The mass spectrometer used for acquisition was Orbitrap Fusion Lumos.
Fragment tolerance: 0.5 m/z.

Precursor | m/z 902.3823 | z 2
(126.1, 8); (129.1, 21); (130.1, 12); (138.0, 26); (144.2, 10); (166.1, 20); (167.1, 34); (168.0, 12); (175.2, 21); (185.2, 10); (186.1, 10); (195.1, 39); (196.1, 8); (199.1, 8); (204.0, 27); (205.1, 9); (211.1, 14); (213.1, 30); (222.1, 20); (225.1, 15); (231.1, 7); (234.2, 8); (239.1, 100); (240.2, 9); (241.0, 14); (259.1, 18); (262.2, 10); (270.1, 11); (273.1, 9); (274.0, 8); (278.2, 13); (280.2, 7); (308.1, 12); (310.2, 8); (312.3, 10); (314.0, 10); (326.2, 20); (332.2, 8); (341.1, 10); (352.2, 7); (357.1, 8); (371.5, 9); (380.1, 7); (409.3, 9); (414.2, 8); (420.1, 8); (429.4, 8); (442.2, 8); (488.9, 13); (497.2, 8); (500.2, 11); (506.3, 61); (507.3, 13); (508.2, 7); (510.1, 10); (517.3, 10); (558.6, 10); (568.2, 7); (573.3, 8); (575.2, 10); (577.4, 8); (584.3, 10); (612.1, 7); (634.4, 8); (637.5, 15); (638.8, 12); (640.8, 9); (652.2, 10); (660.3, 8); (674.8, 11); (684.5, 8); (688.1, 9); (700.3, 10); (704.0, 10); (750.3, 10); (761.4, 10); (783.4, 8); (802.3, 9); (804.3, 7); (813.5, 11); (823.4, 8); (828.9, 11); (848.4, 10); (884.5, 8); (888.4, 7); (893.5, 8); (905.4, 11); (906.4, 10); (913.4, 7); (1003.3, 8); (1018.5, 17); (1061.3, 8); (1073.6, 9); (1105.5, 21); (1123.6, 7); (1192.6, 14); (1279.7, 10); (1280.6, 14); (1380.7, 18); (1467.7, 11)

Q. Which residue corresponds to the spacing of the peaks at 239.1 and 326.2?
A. That is a gap of 87.1, so it matches serine (S) (residue mass 87.0).

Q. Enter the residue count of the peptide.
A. Length: 17 residues.

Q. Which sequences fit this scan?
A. {"THSTSSSIGSGES(ph)PFSR": "confident"}

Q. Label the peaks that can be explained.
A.
ion	m/z
y_1	175.2
a_2	211.1
b_2	239.1
y_2	262.2
b_3-H2O	308.1
b_3	326.2
y_3 or b_4-H2O	409.3
y_4	506.3
y_4 isotope	507.3
a_6	573.3
y_5-H3PO4	575.2
a_7	660.3
b_7	688.1
y_7-H3PO4	761.4
b_8-H2O or y_15++	783.4
y_6	802.3
y_8-H3PO4	848.4
prec-H2O++	893.5
y_9-H3PO4	905.4
y_9	1003.3
y_10-H3PO4	1018.5
y_11-H3PO4	1105.5
y_12-H3PO4	1192.6
y_13-H3PO4	1279.7
b_13-H2O	1280.6
y_14-H3PO4	1380.7
y_15-H3PO4	1467.7

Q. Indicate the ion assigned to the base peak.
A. The annotation at m/z 239.1 is b_2, which stands for the first 2 residues (TH), charge 1+.

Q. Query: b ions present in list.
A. b2, b3 and b7.

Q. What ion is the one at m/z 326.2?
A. m/z 326.2 = b_3; the first 3 residues (THS), charge 1+.

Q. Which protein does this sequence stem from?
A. Protein NDRG3 (Ndrg3, Q9QYF9), residues 329 to 345.